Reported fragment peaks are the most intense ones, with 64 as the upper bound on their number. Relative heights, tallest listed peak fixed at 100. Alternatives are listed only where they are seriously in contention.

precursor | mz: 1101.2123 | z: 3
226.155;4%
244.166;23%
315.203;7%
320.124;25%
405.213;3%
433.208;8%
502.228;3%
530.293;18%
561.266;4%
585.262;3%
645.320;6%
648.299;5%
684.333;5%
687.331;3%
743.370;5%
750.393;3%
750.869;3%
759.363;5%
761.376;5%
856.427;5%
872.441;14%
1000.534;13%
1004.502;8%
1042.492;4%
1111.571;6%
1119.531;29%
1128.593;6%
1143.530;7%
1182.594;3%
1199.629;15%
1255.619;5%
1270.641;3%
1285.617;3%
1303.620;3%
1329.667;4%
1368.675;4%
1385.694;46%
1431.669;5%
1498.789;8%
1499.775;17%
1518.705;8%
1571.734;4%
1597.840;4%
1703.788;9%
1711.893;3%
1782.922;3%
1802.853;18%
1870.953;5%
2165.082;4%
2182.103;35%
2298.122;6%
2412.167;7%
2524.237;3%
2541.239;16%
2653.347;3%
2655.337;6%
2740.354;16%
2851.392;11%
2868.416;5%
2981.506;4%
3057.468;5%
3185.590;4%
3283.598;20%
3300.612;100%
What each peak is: 244.17 [y2]; 315.20 [y3]; 530.29 [y5]; 645.32 [y6]; 759.36 [y7]; 872.44 [y8]; 1000.53 [y9]; 1128.59 [y10]; 1199.63 [y11]; 1385.69 [y13]; 1498.79 [y14]; 1597.84 [y15]; 1711.89 [y16]; 1782.92 [y17]; 2182.10 [y21]; 2412.17 [y23]; 1270.64 [y24(2+)]; 2653.35 [y25]; 2740.35 [y26]; 2868.42 [y27]; 2981.51 [y28]; 3185.59 [y30]; 320.12 [b3]; 433.21 [b4]; 561.27 [b5]; 648.30 [b6]; 761.38 [b7]; 1004.50 [b9]; 1119.53 [b10]; 1303.62 [b12]; 1431.67 [b13]; 1518.71 [b14]; 1703.79 [b16]; 1802.85 [b17]; 3057.47 [b29]; 226.16 [y2-18]; 1111.57 [y10-17]; 1182.59 [y11-17]; 1368.68 [y13-17]; 2165.08 [y21-17]; 2851.39 [y27-17]; 743.37 [b7-18]; 1285.62 [b12-18]; 1571.73 [b15-18]; 1042.49 [b20-18(2+)]; 2524.24 [b24-18]; 405.21 [a4]; 3300.61 [precursor]; 585.26 [PSQSAN internal]
Interpretation: N(deam)GFIQSLKDDPSQSANVLGEAQKLNDSQAPK selected as M+1 90%
Monoisotopic mass: 3299.6270 Da | Explained intensity: 83% | Backbone bonds with an ion: 25 of 30

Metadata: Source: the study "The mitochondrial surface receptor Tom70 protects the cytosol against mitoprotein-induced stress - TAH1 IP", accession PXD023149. This one is from Saccharomyces cerevisiae. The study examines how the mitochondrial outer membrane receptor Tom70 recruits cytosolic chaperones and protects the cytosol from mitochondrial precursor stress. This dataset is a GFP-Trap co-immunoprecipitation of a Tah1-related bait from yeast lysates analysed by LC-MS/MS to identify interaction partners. The digestion used trypsin. The spectra were recorded on Q Exactive HF. Fragment peaks have been charge-reduced to 1+ wherever their charge could be determined.